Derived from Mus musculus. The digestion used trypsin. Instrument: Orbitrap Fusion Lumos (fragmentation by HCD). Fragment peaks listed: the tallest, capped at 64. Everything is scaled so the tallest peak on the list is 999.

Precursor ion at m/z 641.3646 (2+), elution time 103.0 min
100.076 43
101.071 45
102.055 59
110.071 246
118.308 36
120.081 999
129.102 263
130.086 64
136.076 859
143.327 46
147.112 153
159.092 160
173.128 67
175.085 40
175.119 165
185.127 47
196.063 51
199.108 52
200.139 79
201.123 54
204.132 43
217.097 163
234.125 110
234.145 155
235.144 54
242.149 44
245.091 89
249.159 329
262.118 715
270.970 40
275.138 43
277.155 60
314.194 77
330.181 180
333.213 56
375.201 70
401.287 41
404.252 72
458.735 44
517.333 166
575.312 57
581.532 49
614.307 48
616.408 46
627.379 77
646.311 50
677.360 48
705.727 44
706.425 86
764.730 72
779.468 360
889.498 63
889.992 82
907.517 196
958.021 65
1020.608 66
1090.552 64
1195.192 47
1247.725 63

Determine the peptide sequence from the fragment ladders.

The precursor, m/z 641.3646 with charge state 2+, has neutral mass 1280.715 Da.

For the y series, read from the C-terminus and start from water plus a proton (19.018):
y1 147.112: +128.094 = K
y2 234.145: +87.033 = S
y3 333.213: +99.068 = V
y4 404.252: +71.039 = A
y5 517.333: +113.081 = L/I
y6 616.408: +99.075 = V
y7 779.468: +163.060 = Y
y8 907.517: +128.049 = Q
y9 1020.608: +113.091 = L/I
From the final y ion to the full peptide (MH+): 261.11 = a gap (could be F + N, in either order)

b ions in order from the N-terminus, measured from a proton (1.007):
b2 262.118: +261.111 = a gap (could be F + N, in either order)
b3 375.201: +113.083 = L/I

The steps fix [261.111]LQYVLAVSK, where a mass stands for residues that they leave open. Each L may be isoleucine.

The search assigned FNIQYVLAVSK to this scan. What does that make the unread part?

Gap 261.111 -> FN (261.111)
Whole peptide: calculated 1280.713 Da, measured 1280.715.

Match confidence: near certain, 99%
Assignments: [(147.112, "y1"), (234.145, "y2"), (333.213, "y3"), (404.252, "y4"), (517.333, "y5"), (616.408, "y6"), (779.468, "y7"), (907.517, "y8"), (1020.608, "y9"), (262.118, "b2"), (375.201, "b3"), (129.102, "y1-H2O"), (130.086, "y1-NH3"), (889.498, "y8-H2O"), (245.091, "b2-NH3"), (234.125, "a2"), (185.127, "int(LA)"), (242.149, "int(IQ)"), (101.071, "imm Q"), (120.081, "imm F"), (136.076, "imm Y")]